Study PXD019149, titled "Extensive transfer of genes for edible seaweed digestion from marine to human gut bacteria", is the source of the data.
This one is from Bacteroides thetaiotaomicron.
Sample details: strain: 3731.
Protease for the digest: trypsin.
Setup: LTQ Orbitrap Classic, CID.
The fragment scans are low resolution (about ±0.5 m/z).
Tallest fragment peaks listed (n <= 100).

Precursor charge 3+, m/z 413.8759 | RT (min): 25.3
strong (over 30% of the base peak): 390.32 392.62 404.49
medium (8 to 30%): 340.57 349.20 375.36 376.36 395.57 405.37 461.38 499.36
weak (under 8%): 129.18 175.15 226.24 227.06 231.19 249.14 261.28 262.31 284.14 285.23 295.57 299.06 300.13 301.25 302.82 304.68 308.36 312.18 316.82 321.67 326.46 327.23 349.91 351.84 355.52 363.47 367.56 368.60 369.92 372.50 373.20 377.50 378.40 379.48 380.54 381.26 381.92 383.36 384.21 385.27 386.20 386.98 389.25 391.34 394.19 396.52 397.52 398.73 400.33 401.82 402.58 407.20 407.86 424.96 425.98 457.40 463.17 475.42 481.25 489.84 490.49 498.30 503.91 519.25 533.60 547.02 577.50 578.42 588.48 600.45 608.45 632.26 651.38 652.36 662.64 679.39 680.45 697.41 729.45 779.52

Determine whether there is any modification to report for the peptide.
Yes - oxidation on M1.

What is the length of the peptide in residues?
10 residues in total.

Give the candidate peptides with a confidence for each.
M[Oxidation]LKDQFAQSR - 0.99

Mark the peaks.
390.32  y3
461.38  y4
632.26  b5
262.31  y2
389.25  b3
391.34  y3 M+1
779.52  b6
608.45  y5
547.02  y9^2

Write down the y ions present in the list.
y2, y3, y4, y5 and y9.